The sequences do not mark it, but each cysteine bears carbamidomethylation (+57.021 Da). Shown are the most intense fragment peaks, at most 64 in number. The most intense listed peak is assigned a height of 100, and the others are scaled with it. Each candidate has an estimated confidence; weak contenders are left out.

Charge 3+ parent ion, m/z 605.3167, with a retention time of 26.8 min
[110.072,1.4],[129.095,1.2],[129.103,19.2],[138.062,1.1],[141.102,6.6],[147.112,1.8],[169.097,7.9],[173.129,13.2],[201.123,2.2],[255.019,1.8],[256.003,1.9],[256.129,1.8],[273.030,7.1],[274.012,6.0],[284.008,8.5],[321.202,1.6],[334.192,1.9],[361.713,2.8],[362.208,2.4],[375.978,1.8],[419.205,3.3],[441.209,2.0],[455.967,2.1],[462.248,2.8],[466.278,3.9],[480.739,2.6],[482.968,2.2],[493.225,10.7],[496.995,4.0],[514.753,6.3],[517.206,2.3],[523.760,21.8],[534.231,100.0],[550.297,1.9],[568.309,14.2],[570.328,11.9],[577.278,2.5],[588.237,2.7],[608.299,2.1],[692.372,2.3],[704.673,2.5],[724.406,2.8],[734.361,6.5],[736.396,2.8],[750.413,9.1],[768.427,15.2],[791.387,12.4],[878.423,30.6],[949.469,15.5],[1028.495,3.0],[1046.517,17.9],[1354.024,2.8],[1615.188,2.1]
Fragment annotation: 129.103 [y_1-H2O] | 141.102 [internal PA-CO] | 147.112 [y_1] | 169.097 [internal PA] | 173.129 [a_2] | 201.123 [b_2] | 256.129 [internal GPT] | 334.192 [b_7^2+] | 441.209 [internal PASGQ] | 493.225 [y_5] | 514.753 [y_11-H2O^2+] | 523.760 [y_11^2+] | 570.328 [b_6] | 734.361 [y_7] | 750.413 [b_8-H2O] | 768.427 [b_8] | 791.387 [y_8] | 878.423 [y_9] | 949.469 [y_10] | 1028.495 [y_11-H2O] | 1046.517 [y_11]
Candidate peptides:
  SLKPSGPTPASGQLSSGDK [near certain, 99%]
Mods: none
Calculated monoisotopic mass: 1812.9218 Da
Cleavages seen: 10 of 18
Measured neutral mass: 1812.928 Da
Residues the ladder does not order: S1-L2, K3-G6, Q13-L14, S15-D18

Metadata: The sample under study is from Homo sapiens. MS/MS fragmentation: HCD.